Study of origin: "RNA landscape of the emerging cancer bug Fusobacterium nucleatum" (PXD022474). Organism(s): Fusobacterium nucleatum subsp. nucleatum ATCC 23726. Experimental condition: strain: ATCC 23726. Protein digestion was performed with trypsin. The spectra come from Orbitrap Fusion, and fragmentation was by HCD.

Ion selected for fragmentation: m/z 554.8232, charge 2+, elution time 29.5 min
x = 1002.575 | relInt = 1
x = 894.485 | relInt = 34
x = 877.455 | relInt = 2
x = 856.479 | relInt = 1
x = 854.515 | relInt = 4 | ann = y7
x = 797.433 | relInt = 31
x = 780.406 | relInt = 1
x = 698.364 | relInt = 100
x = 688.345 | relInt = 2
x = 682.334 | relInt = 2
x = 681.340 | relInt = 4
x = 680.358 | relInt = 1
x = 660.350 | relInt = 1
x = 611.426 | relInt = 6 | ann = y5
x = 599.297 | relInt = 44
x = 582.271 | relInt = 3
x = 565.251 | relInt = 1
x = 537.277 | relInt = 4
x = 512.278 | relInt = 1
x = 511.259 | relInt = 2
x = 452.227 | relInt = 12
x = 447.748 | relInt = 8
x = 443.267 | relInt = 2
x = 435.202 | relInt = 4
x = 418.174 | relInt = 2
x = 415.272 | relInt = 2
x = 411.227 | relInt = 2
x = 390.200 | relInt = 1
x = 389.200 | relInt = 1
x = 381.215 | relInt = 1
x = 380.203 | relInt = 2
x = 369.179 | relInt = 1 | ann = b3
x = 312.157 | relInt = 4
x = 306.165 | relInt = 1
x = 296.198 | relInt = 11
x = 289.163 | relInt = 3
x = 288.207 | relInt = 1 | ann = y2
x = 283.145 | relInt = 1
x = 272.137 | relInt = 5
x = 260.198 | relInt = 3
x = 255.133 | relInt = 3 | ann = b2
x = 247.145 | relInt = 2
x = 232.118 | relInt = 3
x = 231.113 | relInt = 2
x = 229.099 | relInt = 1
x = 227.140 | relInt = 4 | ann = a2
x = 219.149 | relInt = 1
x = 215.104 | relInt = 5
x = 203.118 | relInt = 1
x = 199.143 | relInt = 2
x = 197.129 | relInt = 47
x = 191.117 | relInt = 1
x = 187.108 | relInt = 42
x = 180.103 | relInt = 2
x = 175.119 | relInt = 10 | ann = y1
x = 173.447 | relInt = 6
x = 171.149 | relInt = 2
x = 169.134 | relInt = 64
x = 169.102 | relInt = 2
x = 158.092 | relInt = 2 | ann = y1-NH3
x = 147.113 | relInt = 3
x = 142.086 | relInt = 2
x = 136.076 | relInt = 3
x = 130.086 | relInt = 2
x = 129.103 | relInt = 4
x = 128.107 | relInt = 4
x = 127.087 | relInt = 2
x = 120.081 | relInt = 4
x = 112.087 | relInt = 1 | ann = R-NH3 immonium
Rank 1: [Delta:H(2)C(2)]-VENEPIIIR
Chance of being right: 0.40
Competing matches: -